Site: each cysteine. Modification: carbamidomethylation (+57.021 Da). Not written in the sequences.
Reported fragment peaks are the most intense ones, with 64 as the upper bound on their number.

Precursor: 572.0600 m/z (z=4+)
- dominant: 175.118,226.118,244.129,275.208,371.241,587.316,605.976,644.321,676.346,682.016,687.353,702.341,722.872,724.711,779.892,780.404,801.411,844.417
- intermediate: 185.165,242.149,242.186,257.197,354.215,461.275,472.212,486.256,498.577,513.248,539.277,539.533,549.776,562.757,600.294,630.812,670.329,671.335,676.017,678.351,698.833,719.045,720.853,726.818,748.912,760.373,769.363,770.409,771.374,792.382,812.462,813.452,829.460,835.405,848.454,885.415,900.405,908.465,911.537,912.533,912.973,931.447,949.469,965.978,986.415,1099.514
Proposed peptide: LKLDKENAIDRAEQAEADKK
ID confidence: 50%
Runners-up: LKLDKENALDRAEQAEADKK - 50%
Precursor neutral mass: 2284.211 Da
Ions assigned, assuming the first: y2 +KK at 275.208 | y4 +AD at 461.275 | y11²⁺ at 630.812 | y12²⁺ +I at 687.353 | y13²⁺ +A at 722.872 | y14²⁺ +N at 779.892 | y15²⁺ +E at 844.417 | y16²⁺ +K at 908.465 | y16³⁺ at 605.976 | y17²⁺ +D at 965.978 | y17³⁺ at 644.321 | y18³⁺ +L at 682.016 | y19³⁺ +K at 724.711 | b2 +LK at 242.186 | b13²⁺ at 748.912 | b15²⁺ +QA at 848.454 | b16²⁺ +E at 912.973 | y2-H2O at 257.197 | y12-H2O²⁺ at 678.351 | y14-NH3²⁺ at 771.374 | y15-H2O²⁺ at 835.405 | int(DK) at 244.129 | int(DRAE) at 472.212 | int(LDKE) at 486.256

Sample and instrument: The sample originates from Homo sapiens. Experimental condition: material: saphenous vein tissue; clinical group: normal saphenous vein; extract: 4 M guanidine hydrochloride extract. Acquired with HCD fragmentation.